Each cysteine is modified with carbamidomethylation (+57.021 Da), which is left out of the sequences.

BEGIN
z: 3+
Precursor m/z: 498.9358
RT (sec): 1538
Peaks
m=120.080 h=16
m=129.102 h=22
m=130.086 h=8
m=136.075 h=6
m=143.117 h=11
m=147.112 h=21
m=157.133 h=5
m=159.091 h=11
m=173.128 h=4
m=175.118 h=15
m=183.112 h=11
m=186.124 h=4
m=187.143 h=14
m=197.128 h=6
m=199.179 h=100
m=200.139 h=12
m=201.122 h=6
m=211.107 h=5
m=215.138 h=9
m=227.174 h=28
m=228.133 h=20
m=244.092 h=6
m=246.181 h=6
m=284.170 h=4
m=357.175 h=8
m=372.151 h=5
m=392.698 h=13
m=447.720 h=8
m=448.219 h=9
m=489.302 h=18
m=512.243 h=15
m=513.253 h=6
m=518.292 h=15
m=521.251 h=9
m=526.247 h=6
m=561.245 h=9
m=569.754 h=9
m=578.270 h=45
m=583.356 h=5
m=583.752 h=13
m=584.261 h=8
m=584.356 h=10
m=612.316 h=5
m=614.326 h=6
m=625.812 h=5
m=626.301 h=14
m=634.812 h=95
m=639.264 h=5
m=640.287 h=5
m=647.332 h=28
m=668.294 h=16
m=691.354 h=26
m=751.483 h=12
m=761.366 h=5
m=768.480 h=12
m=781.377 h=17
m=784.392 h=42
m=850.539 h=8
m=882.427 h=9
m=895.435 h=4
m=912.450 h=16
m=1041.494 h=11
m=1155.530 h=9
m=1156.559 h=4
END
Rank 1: IILNEQHETT(fo)IR [low]; or IILNEQHET(fo)TIR [low]
Positional isomers that this scan does not fully resolve.
Protein: Vitellogenin-6 (vit-6, P18948)
Organism: Caenorhabditis elegans
Fragment matches, assuming the first: 199.18: a2; 634.81: y10++; 578.27: y9++; 784.39: y6; 647.33: y5; 227.17: b2; 691.35: y11++; 228.13: LN internal; 912.45: y7; 175.12: y1; 518.29: y4; 512.24: y8-H2O++; 626.30: y10-NH3++; 392.70: y6++; 200.14: LN-CO internal; 1041.49: y8; 448.22: y7-NH3++; 569.75: y9-NH3++; 1155.53: y9; 521.25: y8++; 447.72: y7-H2O++; 357.18: LNE internal; 244.09: NE internal; 625.81: y10-H2O++; 372.15: NEQ internal

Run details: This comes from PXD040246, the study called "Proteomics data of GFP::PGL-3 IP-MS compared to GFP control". Material from Caenorhabditis elegans was analysed. Experimental condition: material: embryos; treatment: heat stress (26 °C); extract: GFP-Trap immunoprecipitation. Proteolysis: trypsin. Spectra were recorded on Orbitrap Exploris 480 using HCD fragmentation.